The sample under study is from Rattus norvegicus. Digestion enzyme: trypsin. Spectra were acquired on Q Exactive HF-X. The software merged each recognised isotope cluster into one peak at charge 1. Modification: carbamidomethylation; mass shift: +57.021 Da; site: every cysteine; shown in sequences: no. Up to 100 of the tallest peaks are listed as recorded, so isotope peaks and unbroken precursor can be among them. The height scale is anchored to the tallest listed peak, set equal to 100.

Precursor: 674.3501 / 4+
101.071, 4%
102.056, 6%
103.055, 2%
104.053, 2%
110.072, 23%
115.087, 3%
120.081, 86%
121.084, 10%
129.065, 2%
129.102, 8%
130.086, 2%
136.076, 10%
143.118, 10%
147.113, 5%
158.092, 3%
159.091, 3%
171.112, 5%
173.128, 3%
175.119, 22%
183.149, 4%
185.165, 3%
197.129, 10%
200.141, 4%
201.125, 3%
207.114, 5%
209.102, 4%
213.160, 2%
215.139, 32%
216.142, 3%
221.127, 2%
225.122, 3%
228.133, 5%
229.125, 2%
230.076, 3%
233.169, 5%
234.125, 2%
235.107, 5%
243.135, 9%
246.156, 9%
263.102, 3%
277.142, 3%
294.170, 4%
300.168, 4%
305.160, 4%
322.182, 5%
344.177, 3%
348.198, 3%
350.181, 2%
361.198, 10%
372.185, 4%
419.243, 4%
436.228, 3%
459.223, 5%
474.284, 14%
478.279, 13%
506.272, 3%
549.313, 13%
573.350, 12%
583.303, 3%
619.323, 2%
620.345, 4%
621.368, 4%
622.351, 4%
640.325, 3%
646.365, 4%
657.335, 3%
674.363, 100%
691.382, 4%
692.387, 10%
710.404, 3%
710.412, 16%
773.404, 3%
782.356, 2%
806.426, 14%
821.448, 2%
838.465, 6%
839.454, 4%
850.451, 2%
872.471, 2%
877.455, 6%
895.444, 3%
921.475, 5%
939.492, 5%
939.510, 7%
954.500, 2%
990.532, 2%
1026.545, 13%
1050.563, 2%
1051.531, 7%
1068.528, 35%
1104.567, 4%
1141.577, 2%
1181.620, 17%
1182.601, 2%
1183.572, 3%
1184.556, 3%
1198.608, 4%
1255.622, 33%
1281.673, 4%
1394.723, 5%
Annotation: y1 175.12, y2 361.20, y3 474.28, y4 573.35, y5 710.41, y6 838.47, y7 939.51, y8 1026.55, y9 1141.58, y10 1198.61, y11 1255.62, b2 243.14, y1-NH3 158.09, y2-NH3 344.18, y6-NH3 821.45, b2-H2O 225.12, b3-H2O 372.19, b4-H2O 459.22, b7-H2O 806.43, b8-H2O 877.46, b9-H2O 990.53, b10-H2O 1104.57, a1 102.06, a2 215.14, int GI-CO 143.12, int GI 171.11, int VL-CO 185.17, int LN-CO 200.14, int FS-CO 207.11, int HA 209.10, int VL 213.16, int LN 228.13, int GGD 230.08, int FS 235.11, int PLHA 419.24, int HALN 436.23, int QHVL 478.28, int PLHALN 646.37, imm Q 101.07, imm H 110.07, imm F 120.08, imm W 159.09, imm F iso1 121.08, a2 iso1 216.14
ID: ELFSPLHALNFGIGGDSTQHVLWR
How sure: firm
Elemental formula: C124H184N34O34 | Calculated monoisotopic mass: 2693.3714 Da | Mass error: -0.0 ppm | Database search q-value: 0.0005 | From protein: Platelet-activating factor acetylhydrolase IB subunit alpha1 (Pafah1b3, O35263) | Protein positions: 61-84 | Measured neutral mass: 2693.371 Da | Order not fixed by the main ion series: E1-L2, F3-I13